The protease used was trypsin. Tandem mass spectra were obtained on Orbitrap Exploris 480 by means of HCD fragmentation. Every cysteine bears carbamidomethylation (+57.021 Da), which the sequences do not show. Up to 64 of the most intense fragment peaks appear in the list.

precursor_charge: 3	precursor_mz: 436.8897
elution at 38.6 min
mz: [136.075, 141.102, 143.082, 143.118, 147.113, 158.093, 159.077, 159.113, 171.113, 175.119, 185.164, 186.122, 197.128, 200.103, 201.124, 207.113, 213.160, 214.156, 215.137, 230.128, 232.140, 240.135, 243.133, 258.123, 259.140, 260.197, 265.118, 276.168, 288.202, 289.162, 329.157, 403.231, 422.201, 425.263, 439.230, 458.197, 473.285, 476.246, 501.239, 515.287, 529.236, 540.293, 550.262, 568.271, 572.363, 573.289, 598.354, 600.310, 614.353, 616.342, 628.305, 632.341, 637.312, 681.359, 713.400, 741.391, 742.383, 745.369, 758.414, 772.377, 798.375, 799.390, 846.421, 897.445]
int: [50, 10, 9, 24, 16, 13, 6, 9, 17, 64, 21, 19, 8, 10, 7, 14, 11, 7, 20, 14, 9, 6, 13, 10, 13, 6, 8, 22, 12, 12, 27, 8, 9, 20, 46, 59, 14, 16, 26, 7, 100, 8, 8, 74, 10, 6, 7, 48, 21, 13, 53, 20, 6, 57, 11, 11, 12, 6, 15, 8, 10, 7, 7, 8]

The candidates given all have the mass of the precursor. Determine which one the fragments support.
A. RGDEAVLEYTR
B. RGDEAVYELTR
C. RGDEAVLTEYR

Answer A: RGDEAVLEYTR.

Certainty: 0.99
Matched peaks:
m/z 175.119: y1
m/z 276.168: y2
m/z 439.230: y3
m/z 568.271: y4
m/z 681.359: y5
m/z 329.157: b3
m/z 458.197: b4
m/z 529.236: b5
m/z 265.118: b5(2+)
m/z 628.305: b6
m/z 741.391: b7
m/z 158.093: y1-NH3
m/z 259.140: y2-NH3
m/z 422.201: y3-NH3
m/z 550.262: y4-H2O
m/z 501.239: a5
m/z 600.310: a6
m/z 143.118: internal AV-CO
m/z 171.113: internal AV
m/z 185.164: internal VL-CO
m/z 213.160: internal VL
m/z 215.137: internal LE-CO
m/z 243.133: internal LE
m/z 136.075: immonium Y